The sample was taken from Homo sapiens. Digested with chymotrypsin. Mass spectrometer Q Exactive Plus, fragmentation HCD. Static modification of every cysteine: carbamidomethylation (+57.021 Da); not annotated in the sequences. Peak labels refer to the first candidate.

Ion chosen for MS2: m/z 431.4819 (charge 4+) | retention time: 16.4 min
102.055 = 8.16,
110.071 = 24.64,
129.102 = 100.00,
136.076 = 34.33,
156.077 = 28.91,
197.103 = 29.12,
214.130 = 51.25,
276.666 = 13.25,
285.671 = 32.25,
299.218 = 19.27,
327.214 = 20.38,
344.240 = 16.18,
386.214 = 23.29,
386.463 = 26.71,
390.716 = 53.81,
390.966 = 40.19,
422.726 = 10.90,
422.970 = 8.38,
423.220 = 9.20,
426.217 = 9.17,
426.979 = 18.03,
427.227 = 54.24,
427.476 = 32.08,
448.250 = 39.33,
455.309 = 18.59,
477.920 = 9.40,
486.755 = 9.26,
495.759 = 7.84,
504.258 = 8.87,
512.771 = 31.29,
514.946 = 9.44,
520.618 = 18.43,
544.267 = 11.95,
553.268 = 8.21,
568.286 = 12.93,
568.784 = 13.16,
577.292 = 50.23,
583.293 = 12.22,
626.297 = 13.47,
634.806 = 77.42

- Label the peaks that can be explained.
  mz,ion
448.250,y6^2+
512.771,y7^2+
577.292,y8^2+
634.806,y9^2+
214.130,b2
327.214,b3
455.309,b4
285.671,b5^2+
504.258,y7-17^2+
568.286,y8-18^2+
568.784,y8-17^2+
197.103,b2-17
276.666,b5-18^2+
299.218,a3
426.979,parent-18^4+
427.227,parent-17^4+
102.055,imm. E
136.076,imm. Y
427.476,parent-17^4+ isotope

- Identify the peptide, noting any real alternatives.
  GRLKDEEIRCRKY
P(correct): 99%

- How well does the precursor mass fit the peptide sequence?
  That is an error of -0.6 ppm, since the calculated m/z is 431.4822.

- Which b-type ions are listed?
  b2, b3, b4 and b5.